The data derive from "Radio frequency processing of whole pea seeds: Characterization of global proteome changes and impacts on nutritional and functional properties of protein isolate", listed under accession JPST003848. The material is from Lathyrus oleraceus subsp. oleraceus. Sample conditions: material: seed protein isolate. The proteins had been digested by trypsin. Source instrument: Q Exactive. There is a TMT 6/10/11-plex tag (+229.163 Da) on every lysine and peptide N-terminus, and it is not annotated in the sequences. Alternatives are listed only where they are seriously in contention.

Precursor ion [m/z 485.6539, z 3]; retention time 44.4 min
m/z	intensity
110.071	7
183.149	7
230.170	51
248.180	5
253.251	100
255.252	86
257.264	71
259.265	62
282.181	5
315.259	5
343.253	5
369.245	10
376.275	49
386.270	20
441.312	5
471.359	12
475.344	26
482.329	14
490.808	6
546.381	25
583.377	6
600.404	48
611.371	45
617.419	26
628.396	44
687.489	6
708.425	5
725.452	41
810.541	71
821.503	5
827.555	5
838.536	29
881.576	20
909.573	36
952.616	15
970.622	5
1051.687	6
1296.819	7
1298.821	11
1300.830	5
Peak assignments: [(376.275, "y1 +K"), (475.344, "y2 +V"), (546.381, "y3 +A"), (617.419, "y4 +A"), (827.555, "y6 +PL"), (386.270, "b1 +R"), (628.396, "b3 +LE"), (725.452, "b4 +P"), (838.536, "b5 +L"), (909.573, "b6 +A"), (490.808, "b7++ +A"), (482.329, "b2-NH3"), (611.371, "b3-NH3"), (708.425, "b4-NH3"), (821.503, "b5-NH3"), (471.359, "a2"), (600.404, "a3"), (810.541, "a5"), (881.576, "a6"), (282.181, "internal PLA"), (230.170, "intact tag")]
Likeliest peptide: RLEPLAAVK, probability 99%
Modified residues: only the fixed ones
Monoisotopic mass: 1453.9386 Da
Error: +0.9 ppm
Cleavages seen: 7 of 8